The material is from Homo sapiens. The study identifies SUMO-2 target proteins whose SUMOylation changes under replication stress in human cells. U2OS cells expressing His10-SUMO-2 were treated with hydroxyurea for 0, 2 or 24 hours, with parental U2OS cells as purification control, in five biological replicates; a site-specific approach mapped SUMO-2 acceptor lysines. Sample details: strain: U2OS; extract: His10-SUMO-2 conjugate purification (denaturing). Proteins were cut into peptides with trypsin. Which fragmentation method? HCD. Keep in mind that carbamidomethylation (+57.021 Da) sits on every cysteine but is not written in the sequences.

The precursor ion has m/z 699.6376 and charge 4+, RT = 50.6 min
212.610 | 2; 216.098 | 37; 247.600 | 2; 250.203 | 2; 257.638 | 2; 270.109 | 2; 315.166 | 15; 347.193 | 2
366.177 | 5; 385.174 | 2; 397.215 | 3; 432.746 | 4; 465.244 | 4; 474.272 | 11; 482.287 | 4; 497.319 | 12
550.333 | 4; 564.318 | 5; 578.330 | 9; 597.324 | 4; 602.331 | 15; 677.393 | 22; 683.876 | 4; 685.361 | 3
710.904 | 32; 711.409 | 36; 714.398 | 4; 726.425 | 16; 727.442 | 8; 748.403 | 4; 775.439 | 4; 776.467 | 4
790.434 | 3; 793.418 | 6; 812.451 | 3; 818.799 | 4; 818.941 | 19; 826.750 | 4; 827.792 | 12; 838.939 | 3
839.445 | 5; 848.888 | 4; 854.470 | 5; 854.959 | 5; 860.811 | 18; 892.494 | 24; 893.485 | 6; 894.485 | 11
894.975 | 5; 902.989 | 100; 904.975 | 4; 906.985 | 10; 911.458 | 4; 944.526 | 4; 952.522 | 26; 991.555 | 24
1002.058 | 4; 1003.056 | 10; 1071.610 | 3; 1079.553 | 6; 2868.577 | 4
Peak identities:
- b2, 216.10
- b3, 315.17
- internal VEH, 366.18
- internal PASE, 385.17
- b7^2, 397.22
- internal VEHV, 465.24
- y13^3, 474.27
- y4, 497.32
- y17^3, 602.33
- y13^2, 710.90
- y13^2+i, 711.41
- y6, 726.43
- y14^2, 775.44
- b7, 793.42
- y15^2, 818.94
- y23^3, 827.79
- y16^2, 854.47
- y24^3, 860.81
- b8, 892.49
- y17-NH3^2, 894.49
- y17^2, 902.99
- y18^2, 952.52
- b9, 991.56
- y19^2, 1002.06
Likeliest peptide: SQVLVEHVVPASEPAARALDTQPRPK
P(correct): 90%
Modifications: none
Calculated monoisotopic mass: 2794.5090 Da
Error: +4.4 ppm
Bond coverage: 11 of 25
Protein match: Protein naked cuticle homolog 2 (NKD2, Q969F2)
Protein positions: 299-324
Species: Homo sapiens
Precursor neutral mass: 2794.521 Da
Order taken from the database: S1-Q2, L4-H7, P14-D20, T21-Q22, P23-K26